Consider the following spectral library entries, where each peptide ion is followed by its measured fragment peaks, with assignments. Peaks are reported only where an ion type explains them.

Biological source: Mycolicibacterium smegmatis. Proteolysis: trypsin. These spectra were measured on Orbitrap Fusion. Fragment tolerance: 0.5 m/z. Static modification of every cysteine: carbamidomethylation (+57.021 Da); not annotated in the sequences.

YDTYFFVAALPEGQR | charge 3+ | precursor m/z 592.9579
[
• Masse 120.2 Int. 99 "Imm-F"
• Masse 175.1 Int. 253 "y1"
• Masse 285.0 Int. 999 "y2-H2O or y5-H2O++"
• Masse 303.1 Int. 156 "y2"
• Masse 360.2 Int. 177 "y3"
• Masse 362.2 Int. 115 "b3-H2O"
• Masse 543.1 Int. 155 "b4"
• Masse 586.3 Int. 620 "y5"
• Masse 587.3 Int. 272 "y5 13C"
• Masse 841.5 Int. 103 "y8"
]
Estimated probability: 98%

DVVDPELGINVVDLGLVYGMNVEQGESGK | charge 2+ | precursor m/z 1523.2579
[
• Masse 187.1 Int. 525 "a2"
• Masse 291.2 Int. 897 "y3"
• Masse 477.3 Int. 744 "y5"
• Masse 605.2 Int. 283 "y6"
• Masse 734.3 Int. 826 "y7"
• Masse 807.3 Int. 230 "b8-H2O"
• Masse 825.3 Int. 371 "b8"
• Masse 833.4 Int. 362 "y8"
• Masse 920.5 Int. 221 "b9-H2O"
• Masse 1135.5 Int. 999 "y11"
• Masse 1151.5 Int. 318 "b11"
• Masse 1298.6 Int. 797 "y12"
• Masse 1397.6 Int. 265 "y13"
]
Estimated probability: 99%

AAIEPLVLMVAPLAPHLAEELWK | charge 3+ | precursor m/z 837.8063
[
• Masse 130.1 Int. 224 "y1-NH3"
• Masse 143.1 Int. 300 "b2"
• Masse 147.2 Int. 292 "y1"
• Masse 159.0 Int. 340 "Imm-W"
• Masse 256.2 Int. 792 "b3"
• Masse 315.2 Int. 999 "y2-H2O"
• Masse 385.2 Int. 345 "b4"
• Masse 513.5 Int. 307 "y8++"
• Masse 562.0 Int. 410 "y9++"
• Masse 597.5 Int. 331 "y10++"
• Masse 702.7 Int. 863 "y12++"
• Masse 738.2 Int. 491 "y13++"
• Masse 888.6 Int. 246 "y7"
• Masse 900.6 Int. 387 "y16-H2O++"
• Masse 909.6 Int. 590 "y16++"
• Masse 1122.7 Int. 797 "y9"
• Masse 1403.8 Int. 319 "y12"
]
Estimated probability: 99%